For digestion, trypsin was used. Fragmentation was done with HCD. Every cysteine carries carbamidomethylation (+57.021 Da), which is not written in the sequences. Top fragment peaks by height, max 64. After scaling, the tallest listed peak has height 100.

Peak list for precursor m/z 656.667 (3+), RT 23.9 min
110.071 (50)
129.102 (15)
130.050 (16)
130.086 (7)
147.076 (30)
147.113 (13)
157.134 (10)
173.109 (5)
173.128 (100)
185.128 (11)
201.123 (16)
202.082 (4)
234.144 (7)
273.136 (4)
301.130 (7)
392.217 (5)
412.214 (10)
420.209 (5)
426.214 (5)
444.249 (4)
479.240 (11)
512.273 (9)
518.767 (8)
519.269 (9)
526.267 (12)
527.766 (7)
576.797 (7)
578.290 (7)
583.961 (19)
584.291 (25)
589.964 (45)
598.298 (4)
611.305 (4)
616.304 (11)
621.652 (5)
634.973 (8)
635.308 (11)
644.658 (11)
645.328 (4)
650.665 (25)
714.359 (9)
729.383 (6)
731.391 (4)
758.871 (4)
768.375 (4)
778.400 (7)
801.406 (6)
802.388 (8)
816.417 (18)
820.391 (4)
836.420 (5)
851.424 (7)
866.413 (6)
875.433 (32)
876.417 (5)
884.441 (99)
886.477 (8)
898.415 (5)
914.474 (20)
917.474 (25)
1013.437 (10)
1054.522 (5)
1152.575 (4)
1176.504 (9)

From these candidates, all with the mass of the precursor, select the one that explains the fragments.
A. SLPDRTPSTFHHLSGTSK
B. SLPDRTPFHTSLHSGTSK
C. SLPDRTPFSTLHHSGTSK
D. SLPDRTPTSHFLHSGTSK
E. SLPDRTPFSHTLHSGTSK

Candidate B: SLPDRTPFHTSLHSGTSK.

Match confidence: 0.99
Identified fragments: 110.071 = imm H; 129.102 = y1-H2O; 130.086 = y1-NH3; 147.113 = y1; 173.128 = a2; 201.123 = b2; 234.144 = y2; 392.217 = y4; 479.240 = y5; 518.767 = y10-H2O 2+; 519.269 = y10-H2O 2+ isotope; 526.267 = b9 2+; 527.766 = y10 2+; 576.797 = b10 2+; 589.964 = y16 3+; 598.298 = y6-H2O; 611.305 = b11-H2O 2+; 616.304 = y6; 650.665 = precursor-H2O 3+; 714.359 = internal-PDRTPF; 729.383 = y7; 778.400 = y14 2+; 816.417 = y8; 875.433 = y16-H2O 2+; 884.441 = y16 2+; 886.477 = a8; 914.474 = b8; 917.474 = y9; 1054.522 = y10; 1152.575 = b10
Probably co-isolated: HYDLSYDTGDK (2+, m/z 657.28): 301.130 = b2; 420.209 = y4; 898.415 = y8; 1013.437 = y9; 1176.504 = y10